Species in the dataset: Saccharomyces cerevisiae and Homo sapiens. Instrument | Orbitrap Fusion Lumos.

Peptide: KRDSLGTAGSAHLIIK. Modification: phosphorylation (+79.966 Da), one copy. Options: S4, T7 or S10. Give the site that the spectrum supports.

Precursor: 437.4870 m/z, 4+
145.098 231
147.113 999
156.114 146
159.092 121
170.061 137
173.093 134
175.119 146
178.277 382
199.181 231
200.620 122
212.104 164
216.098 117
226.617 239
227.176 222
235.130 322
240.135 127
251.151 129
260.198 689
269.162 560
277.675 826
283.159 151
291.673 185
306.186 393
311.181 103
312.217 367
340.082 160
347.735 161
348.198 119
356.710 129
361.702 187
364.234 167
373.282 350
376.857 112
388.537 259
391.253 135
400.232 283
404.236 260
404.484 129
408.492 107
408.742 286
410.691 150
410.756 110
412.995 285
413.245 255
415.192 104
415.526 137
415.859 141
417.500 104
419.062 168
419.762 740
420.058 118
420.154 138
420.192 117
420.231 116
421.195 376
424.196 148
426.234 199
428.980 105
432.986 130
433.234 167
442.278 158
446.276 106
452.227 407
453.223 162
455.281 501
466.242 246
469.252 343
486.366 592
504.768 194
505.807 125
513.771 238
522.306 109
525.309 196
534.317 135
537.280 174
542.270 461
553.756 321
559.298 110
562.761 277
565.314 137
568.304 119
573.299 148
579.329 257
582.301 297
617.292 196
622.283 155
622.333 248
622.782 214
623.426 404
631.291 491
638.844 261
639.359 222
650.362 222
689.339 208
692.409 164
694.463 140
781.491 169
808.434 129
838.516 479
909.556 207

With the modification at S4, the peptide reads KRDS[Phospho]LGTAGSAHLIIK. For y10(2+) at 505.807 and y11(2+) at 534.317, S4 gives a match and placement on T7 gives none. Compatible with y8(2+) at 419.762, y9(2+) at 455.281 and y8 at 838.516: S4. Not compatible: S10.

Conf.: high, 99%
Ions assigned: 145.10 -> int TA-CO, 147.11 -> y1, 173.09 -> int TA, 199.18 -> int LI-CO, 200.62 -> b3(2+), 216.10 -> int AGS, 227.18 -> int LI, 235.13 -> b4-H3PO4(2+), 251.15 -> int HL, 260.20 -> y2, 291.67 -> b5-H3PO4(2+), 312.22 -> y5(2+), 347.74 -> y6(2+), 364.23 -> int HLI, 373.28 -> y3, 391.25 -> y7(2+), 400.23 -> b3, 410.69 -> b7-H2O(2+), 410.76 -> y8-H2O(2+), 413.00 -> precursor-H3PO4(4+), 413.25 -> precursor-H3PO4(4+) 13C, 419.76 -> y8(2+), 421.20 -> b12(3+), 432.99 -> precursor-H2O(4+), 433.23 -> precursor-NH3(4+), 446.28 -> y9-H2O(2+), 455.28 -> y9(2+), 469.25 -> b4-H3PO4, 486.37 -> y4, 505.81 -> y10(2+), 513.77 -> b11-H3PO4(2+), 525.31 -> y11-H2O(2+), 534.32 -> y11(2+), 553.76 -> b11-H2O(2+), 562.76 -> b11(2+), 582.30 -> b12-H3PO4(2+), 622.28 -> b12-H2O(2+), 622.78 -> b12-NH3(2+), 623.43 -> y5, 631.29 -> b12(2+), 638.84 -> b13-H3PO4(2+), 639.36 -> b6-H3PO4, 694.46 -> y6, 781.49 -> y7, 838.52 -> y8, 909.56 -> y9